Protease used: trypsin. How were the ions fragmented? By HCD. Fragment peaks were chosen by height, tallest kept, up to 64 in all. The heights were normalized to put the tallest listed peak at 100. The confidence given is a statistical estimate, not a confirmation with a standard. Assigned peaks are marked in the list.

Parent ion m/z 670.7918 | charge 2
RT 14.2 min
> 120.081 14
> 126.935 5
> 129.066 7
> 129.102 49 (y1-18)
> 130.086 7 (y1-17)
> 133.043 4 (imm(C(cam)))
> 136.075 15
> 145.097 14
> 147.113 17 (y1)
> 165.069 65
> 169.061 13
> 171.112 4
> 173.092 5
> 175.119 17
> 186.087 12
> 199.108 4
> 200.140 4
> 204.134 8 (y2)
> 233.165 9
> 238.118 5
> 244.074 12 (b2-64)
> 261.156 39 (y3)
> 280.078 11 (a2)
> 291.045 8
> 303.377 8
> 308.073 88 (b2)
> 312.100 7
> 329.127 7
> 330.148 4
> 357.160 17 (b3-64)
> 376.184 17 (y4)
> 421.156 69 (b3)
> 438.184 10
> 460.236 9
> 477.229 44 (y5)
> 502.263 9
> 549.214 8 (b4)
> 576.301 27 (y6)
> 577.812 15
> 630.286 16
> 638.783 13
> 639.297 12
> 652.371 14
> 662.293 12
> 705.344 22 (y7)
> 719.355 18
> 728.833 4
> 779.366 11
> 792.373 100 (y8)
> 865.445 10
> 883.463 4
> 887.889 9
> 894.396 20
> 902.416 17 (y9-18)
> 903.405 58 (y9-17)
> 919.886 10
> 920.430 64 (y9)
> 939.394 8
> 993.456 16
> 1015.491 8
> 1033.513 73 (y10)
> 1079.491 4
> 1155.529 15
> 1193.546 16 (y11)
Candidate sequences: {"M[Oxidation]C[Carbamidomethyl]LQSEVTDGGK": "confident"}
Calculated mass: 1339.5748 Da; Explained intensity: 62%; Backbone bonds with an ion: 11 of 11; Neutral mass: 1339.569 Da; Residues the ladder does not order: none